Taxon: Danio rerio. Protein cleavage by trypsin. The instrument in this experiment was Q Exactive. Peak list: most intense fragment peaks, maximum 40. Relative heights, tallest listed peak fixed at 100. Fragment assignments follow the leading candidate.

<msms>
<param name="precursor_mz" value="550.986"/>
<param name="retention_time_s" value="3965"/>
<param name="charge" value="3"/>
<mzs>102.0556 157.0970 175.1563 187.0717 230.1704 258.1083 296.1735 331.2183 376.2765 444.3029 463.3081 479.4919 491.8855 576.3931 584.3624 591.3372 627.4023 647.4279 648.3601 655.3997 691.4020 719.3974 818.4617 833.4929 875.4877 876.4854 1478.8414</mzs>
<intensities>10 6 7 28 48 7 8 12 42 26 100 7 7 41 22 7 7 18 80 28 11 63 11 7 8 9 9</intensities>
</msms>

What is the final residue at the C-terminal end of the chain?
That is lysine (K).

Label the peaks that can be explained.
102.0556,Imm-E
157.0970,internal-VG
187.0717,internal-GE
230.1704,whole tag
258.1083,internal-GEA
331.2183,b1+
376.2765,y1+
444.3029,b2+
463.3081,y2+
576.3931,y3+
584.3624,b4-CH4SO+
591.3372,b3+
647.4279,y4+
648.3601,b4+
655.3997,b5-CH4SO+
691.4020,a5+
719.3974,b5+
818.4617,b6+
833.4929,y6+
875.4877,b7+

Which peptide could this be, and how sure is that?
(tmt)-TIM(ox)GAVGEAISK(tmt)
Confidence in the match: high

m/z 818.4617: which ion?
The ion b6+ accounts for m/z 818.4617: the first 6 residues (TIMGAV), charge 1+.

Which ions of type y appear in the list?
y1, y2, y3, y4 and y6.